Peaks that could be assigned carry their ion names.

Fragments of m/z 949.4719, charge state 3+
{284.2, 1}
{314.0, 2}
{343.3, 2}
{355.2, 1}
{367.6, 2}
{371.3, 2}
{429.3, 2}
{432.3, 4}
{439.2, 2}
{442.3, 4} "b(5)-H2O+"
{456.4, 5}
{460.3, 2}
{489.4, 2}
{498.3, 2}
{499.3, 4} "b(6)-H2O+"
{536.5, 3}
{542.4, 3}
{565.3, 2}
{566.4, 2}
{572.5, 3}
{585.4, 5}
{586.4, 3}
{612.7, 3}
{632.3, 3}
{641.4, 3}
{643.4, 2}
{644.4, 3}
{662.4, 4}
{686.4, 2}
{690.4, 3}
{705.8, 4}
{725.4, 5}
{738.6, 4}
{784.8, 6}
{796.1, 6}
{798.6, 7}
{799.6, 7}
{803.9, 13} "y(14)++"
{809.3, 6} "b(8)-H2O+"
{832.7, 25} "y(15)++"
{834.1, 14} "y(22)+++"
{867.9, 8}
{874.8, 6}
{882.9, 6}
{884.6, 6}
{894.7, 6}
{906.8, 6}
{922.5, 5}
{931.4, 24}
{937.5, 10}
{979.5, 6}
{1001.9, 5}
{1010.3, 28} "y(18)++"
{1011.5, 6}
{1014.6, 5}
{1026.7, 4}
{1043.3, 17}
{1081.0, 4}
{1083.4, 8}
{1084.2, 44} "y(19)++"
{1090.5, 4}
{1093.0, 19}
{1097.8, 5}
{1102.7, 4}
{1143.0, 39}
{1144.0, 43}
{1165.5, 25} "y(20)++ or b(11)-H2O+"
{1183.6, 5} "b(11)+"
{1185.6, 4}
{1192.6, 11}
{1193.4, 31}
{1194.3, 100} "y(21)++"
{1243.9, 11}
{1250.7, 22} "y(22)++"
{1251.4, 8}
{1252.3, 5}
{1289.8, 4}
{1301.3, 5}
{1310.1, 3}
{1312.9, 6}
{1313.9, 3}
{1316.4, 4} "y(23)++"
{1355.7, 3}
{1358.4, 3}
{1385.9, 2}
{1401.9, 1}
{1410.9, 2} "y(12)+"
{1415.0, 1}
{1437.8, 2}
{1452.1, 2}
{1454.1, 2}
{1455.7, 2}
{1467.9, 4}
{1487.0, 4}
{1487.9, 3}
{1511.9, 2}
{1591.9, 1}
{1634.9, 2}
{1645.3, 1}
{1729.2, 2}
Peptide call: AGSMIGYFLNEGPVTNFEQANK[+8.0142]SDLK[+8.0142] (fairly confident, 90%)
Bonds covered: 8 of 25 | Source protein: Glutamate-1-semialdehyde 2,1-aminomutase 1 (hemL1, A6QHK1) | Protein positions: 352-377 | Species: Staphylococcus aureus | Order not shown by the fragments: A1-S3, G6-Y7, L9-E11, P13-V14, T15-K26

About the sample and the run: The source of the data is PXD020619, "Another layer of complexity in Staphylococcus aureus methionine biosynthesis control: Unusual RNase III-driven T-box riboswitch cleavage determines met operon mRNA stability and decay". Taxon: Staphylococcus aureus subsp. aureus str. Newman. Digestion protease: trypsin. Fragment tolerance: 0.5 m/z.